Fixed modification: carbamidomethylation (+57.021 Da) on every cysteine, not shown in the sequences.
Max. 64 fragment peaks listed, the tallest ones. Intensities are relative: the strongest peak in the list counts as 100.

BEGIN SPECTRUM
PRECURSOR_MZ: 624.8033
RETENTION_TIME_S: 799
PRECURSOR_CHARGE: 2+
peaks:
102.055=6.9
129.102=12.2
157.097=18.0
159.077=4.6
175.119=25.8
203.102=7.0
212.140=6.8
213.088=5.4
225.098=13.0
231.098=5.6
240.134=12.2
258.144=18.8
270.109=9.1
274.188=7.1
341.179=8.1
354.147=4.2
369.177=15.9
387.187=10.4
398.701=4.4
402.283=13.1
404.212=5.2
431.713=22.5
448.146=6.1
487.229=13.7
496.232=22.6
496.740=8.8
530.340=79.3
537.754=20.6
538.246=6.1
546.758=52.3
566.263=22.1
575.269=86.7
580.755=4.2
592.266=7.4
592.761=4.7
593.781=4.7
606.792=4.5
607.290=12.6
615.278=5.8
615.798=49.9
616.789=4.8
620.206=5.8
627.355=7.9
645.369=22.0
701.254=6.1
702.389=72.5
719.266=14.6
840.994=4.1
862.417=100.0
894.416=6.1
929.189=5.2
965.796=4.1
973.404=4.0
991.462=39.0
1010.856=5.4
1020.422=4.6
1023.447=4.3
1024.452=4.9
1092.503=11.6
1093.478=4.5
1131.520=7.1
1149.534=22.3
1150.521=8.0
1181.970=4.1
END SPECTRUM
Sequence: VGTECGN(+0.98)QKVR (prob. 0.98)
Formula: C49H85N17O19S
Protein match: Filamin-A (FLNA, P21333)
Organism: Homo sapiens
Order not fixed by the main ion series: none
Fragment ions:
175.12	y1
274.19	y2
402.28	y3
530.34	y4
645.37	y5
702.39	y6
862.42	y7
431.71	y7²⁺
991.46	y8
496.23	y8²⁺
1092.50	y9
546.76	y9²⁺
1149.53	y10
575.27	y10²⁺
157.10	b2
258.14	b3
387.19	b4
719.27	b7
487.23	y8-H2O²⁺
538.25	y9-NH3²⁺
1131.52	y10-H2O
566.26	y10-H2O²⁺
240.13	b3-H2O
369.18	b4-H2O
701.25	b7-H2O
129.10	a2
615.80	p-H2O²⁺
159.08	GT internal
203.10	TE-CO internal
213.09	TE-H2O internal
231.10	TE internal
448.15	GTEC internal
102.06	Imm-E

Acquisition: Sample species: Homo sapiens. Cleavage enzyme: trypsin. Frag. method: HCD.